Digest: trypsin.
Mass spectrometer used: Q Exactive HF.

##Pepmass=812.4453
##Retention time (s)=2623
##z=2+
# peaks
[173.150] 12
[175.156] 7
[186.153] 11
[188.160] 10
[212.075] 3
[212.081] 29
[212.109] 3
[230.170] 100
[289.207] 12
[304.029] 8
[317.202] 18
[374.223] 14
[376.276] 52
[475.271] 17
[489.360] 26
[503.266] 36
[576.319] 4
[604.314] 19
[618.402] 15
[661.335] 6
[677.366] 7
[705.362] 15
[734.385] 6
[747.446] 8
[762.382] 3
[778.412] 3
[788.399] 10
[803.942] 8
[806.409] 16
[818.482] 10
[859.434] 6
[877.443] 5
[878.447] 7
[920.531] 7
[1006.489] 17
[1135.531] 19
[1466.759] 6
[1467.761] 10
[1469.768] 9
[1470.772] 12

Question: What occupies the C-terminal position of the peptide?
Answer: K, that is, lysine.

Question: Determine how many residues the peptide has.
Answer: Residues: 11.

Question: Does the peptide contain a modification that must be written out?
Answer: Yes. What should be reported: a TMT 6/10/11-plex tag on the N-terminus and a TMT 6/10/11-plex tag on K11.

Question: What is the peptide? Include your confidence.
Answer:
* [TMT6plex]-SGETTTAEEIK[TMT6plex], 99%

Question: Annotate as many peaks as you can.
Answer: 230.17 [intact tag]; 289.21 [a1]; 317.20 [b1]; 374.22 [b2]; 376.28 [y1]; 475.27 [a3]; 489.36 [y2]; 503.27 [b3]; 576.32 [a4]; 604.31 [b4]; 618.40 [y3]; 677.37 [a5]; 705.36 [b5]; 747.45 [y4]; 778.41 [a6]; 788.40 [b6-H2O]; 806.41 [b6]; 818.48 [y5]; 859.43 [b7-H2O]; 877.44 [b7]; 1006.49 [b8]; 1135.53 [b9]

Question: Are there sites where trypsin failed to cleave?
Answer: No.

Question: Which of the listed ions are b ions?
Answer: b1, b2, b3, b4, b5, b6, b7, b8 and b9.

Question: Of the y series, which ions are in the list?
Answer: y1, y2, y3, y4 and y5.